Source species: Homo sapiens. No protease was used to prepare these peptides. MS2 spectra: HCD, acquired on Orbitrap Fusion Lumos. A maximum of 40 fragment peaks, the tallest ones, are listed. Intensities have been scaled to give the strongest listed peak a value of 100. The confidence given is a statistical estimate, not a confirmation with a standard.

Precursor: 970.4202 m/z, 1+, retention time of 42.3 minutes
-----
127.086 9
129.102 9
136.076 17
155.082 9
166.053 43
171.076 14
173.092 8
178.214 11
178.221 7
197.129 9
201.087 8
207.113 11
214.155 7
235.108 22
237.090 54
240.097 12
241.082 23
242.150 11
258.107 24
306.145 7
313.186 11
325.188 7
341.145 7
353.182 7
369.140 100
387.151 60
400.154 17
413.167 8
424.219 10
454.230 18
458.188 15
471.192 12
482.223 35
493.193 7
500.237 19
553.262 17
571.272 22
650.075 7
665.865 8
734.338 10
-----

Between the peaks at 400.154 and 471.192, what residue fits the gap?
For a gap of 71.038, the match is alanine (A), with residue mass 71.037.

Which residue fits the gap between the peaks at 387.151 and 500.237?
The separation is 113.086, consistent with leucine or isoleucine (L/I) at residue mass 113.084.

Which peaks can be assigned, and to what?
166.053 = y1 +M[Oxidation], 237.090 = y2 +A, 400.154 = y3 +Y, 471.192 = y4 +A, 387.151 = b3 +EEQ, 500.237 = b4 +I, 571.272 = b5 +A, 734.338 = b6 +Y, 173.092 = y2-CH4SO, 482.223 = b4-H2O, 553.262 = b5-H2O, 207.113 = internal AY-CO, 214.155 = internal QI-CO, 235.108 = internal AY, 240.097 = internal EQ-H2O, 242.150 = internal QI, 258.107 = internal EQ, 306.145 = internal AYA, 313.186 = internal QIA, 136.076 = immonium Y

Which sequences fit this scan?
EEQIAYAM[Oxidation] (0.98)

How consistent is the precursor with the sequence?
Compared with the calculated m/z (970.4186), the error amounts to +1.6 ppm.

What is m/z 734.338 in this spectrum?
The identity of the m/z 734.338 peak is b6: the first 6 residues (EEQIAY), charge 1+.